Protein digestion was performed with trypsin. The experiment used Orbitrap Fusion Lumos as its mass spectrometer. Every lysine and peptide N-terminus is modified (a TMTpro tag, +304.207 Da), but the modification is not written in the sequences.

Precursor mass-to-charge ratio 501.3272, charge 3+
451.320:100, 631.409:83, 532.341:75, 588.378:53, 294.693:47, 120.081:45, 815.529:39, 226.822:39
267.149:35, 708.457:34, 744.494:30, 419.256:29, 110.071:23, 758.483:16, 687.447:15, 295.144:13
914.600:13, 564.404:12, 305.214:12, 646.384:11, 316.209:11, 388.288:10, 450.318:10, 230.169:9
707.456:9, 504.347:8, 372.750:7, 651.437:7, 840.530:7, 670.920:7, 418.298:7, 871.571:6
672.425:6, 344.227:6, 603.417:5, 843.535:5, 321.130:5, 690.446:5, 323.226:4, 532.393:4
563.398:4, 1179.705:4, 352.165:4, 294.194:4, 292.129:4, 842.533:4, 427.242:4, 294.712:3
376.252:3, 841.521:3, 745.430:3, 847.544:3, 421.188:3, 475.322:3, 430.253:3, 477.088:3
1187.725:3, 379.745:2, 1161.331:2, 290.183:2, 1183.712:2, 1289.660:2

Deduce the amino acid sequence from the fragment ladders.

The precursor ion at m/z 501.3272 carries charge 3+, so its neutral mass is 1500.960 Da.

Stepping through the y ions from the C-terminus, beginning from water plus a proton (19.018):
y1 451.320: +432.302 = K(+304.21)
y2 588.378: +137.058 = H
y3 687.447: +99.069 = V
y4 758.483: +71.036 = A
y5 871.571: +113.088 = L/I
Going from the last y ion to the whole peptide (MH+): 630.40 = residues left unassigned

Beginning at a proton (1.007), read the b ions from the N-terminus:
b1 419.256: +418.249 = N with the terminal +304.21
b2 532.341: +113.085 = L/I
b3 631.409: +99.068 = V
b4 744.494: +113.085 = L/I
b5 815.529: +71.035 = A
b6 914.600: +99.071 = V
Remaining mass between the last b ion and MH+ - H2O: 569.36 = possibly H + K(+304.21)

The matching peptide is NLVIAVHK; 1500.964 Da is its calculated mass. The mass differences alone cannot distinguish L from I.

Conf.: confident, 99%
Annotation: 110.071 -> imm H; 294.693 -> y2²⁺; 305.214 -> tag ion; 344.227 -> y3²⁺; 379.745 -> y4²⁺; 419.256 -> b1; 451.320 -> y1; 504.347 -> a2; 532.341 -> b2; 588.378 -> y2; 603.417 -> a3; 631.409 -> b3; 687.447 -> y3; 744.494 -> b4; 758.483 -> y4; 815.529 -> b5; 871.571 -> y5; 914.600 -> b6